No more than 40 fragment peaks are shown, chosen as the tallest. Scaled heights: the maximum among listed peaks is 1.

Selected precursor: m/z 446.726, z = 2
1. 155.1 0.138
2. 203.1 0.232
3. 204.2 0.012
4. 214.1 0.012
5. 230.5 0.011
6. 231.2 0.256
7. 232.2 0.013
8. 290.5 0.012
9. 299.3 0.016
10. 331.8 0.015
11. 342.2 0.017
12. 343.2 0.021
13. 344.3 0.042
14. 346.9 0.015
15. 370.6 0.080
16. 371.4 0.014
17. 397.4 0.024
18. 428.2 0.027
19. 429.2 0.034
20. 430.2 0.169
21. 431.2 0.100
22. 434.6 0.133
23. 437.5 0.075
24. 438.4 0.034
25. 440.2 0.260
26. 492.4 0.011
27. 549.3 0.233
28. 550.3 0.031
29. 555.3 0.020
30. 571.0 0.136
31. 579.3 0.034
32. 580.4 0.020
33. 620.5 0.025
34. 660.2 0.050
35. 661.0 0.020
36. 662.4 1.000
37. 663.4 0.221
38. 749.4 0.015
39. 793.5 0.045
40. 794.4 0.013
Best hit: VMIGDTEK
Conf.: highly likely
Modified residues: none
Chemical formula: C37H65N9O14S
Calculated monoisotopic mass: 891.4372 Da
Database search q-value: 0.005
Precursor neutral mass: 891.437 Da
Stretches of unproven order: G4-K8
Marked peaks: {"a2": 203.1, "b2": 231.2, "b3": 344.3, "y7^2": 397.4, "y5": 549.3, "y5 isotope": 550.3, "y6": 662.4, "y6 isotope": 663.4, "y7": 793.5, "y7 isotope": 794.4}

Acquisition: The study covers Bathymodiolus thermophilus and Bathymodiolus azoricus. Recorded for this sample: material: gill tissue. Proteolysis: trypsin. MS2 resolution: low (0.5 m/z tolerance).